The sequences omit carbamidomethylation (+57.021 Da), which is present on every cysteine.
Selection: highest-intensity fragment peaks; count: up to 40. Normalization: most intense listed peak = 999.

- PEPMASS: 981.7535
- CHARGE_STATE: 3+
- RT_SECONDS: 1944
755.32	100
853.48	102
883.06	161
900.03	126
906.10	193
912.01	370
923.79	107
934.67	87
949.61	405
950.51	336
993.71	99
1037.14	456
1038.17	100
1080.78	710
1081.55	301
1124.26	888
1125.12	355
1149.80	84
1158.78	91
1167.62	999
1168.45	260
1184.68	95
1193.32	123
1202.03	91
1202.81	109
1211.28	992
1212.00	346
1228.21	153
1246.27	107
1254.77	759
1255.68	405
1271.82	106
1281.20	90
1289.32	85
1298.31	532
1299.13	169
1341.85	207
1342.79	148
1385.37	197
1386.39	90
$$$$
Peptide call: SSSSSSSSSSSSSSSETDTNKPENAVEYK [0.90]
Mods: none
Molecular formula: C114H183N33O58
Calculated mass: 2942.2385 Da
Bonds covered: 11 of 28
Specificity: one end was not made by the enzyme
Annotation: {"949.61": "y(8)", "993.71": "y(18)++", "1037.14": "y(19)++", "1080.78": "y(20)++", "1124.26": "y(21)++", "1167.62": "y(22)++", "1211.28": "y(23)++", "1254.77": "y(24)++", "1298.31": "y(25)++", "1341.85": "y(26)++", "1385.37": "y(27)++"}

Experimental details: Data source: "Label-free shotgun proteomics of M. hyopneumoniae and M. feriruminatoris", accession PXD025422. Species in the dataset: Mesomycoplasma hyopneumoniae 232 and Mycoplasma feriruminatoris. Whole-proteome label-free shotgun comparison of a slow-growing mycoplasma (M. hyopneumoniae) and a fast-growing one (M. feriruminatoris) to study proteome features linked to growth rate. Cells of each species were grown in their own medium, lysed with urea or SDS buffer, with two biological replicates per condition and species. Experimental condition: strain: 232; material: cells; medium: Hayflick medium without glucose with 0.5% sodium pyruvate; time: 48 h growth. The digestion used trypsin. Spectra from LTQ Orbitrap Velos, fragmentation method CID. Fragments were measured at unit resolution, so match them within 0.5 m/z.